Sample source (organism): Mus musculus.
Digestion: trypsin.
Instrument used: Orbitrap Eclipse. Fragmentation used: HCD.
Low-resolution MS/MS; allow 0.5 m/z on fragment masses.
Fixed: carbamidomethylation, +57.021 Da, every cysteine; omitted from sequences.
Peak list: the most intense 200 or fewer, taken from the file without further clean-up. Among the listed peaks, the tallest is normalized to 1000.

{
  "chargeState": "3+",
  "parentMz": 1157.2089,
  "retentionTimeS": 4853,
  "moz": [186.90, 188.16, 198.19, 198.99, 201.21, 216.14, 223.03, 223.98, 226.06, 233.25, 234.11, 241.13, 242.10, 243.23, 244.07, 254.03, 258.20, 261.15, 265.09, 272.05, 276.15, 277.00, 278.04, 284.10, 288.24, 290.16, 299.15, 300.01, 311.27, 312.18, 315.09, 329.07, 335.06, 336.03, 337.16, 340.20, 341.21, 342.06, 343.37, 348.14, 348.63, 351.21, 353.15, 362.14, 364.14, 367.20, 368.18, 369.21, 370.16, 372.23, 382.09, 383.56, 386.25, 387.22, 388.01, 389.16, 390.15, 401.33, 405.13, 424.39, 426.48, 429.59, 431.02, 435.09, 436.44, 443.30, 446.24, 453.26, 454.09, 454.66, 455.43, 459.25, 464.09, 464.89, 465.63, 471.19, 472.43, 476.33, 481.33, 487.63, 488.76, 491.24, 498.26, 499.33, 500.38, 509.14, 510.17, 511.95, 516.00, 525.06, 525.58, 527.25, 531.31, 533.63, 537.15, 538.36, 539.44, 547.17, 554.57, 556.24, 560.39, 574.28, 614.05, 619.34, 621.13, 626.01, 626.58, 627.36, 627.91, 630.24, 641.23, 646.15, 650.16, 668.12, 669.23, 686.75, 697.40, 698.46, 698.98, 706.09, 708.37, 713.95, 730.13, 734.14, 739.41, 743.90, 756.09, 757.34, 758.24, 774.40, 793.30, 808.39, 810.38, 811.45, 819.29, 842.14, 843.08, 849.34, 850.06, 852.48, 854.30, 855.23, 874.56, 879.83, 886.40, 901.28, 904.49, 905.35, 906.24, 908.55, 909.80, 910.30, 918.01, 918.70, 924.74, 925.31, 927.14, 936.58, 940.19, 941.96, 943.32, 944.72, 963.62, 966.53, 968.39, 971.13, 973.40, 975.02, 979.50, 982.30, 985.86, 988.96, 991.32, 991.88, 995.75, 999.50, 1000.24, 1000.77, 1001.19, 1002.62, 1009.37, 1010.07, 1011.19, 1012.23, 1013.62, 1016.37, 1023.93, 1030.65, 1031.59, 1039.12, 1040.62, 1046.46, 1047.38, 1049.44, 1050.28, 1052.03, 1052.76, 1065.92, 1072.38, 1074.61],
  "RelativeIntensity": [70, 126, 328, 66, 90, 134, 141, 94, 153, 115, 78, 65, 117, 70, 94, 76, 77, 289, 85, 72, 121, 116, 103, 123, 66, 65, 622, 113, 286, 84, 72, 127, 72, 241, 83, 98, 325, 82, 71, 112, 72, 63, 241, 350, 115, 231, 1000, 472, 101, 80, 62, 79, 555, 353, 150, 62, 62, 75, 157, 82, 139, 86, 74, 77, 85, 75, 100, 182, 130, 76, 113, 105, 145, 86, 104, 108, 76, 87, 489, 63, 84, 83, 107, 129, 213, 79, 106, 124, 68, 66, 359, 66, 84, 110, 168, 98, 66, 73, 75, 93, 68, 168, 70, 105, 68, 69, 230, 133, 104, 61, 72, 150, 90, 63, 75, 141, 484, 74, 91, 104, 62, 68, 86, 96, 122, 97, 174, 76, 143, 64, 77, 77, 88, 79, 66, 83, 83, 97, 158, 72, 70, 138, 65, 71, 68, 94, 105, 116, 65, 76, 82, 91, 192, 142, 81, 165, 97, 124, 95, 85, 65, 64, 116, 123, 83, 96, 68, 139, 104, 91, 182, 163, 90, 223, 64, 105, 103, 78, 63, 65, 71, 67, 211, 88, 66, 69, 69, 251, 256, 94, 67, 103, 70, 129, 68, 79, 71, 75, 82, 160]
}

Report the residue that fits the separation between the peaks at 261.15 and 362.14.
A residue mass of 101.05, that of threonine (T), matches the observed gap of 100.99.

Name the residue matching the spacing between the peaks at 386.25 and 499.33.
That is a gap of 113.08, so it matches leucine or isoleucine (L/I) (residue mass 113.08).

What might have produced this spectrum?
GLQSIFQEQGMTESVHTWQDHGYLATYTNK, 99%

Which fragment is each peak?
261.15 y_2; 299.15 b_3; 362.14 y_3; 368.18 b_4-H2O; 386.25 b_4; 481.33 b_5-H2O; 499.33 b_5; 525.58 y_4; 697.40 y_6; 698.46 y_6 M+1; 774.40 b_7; 810.38 y_7; 918.01 y_15^2; 1011.19 y_17^2; 1030.65 y_9 or b_18^2; 1031.59 b_9

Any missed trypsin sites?
No site was missed.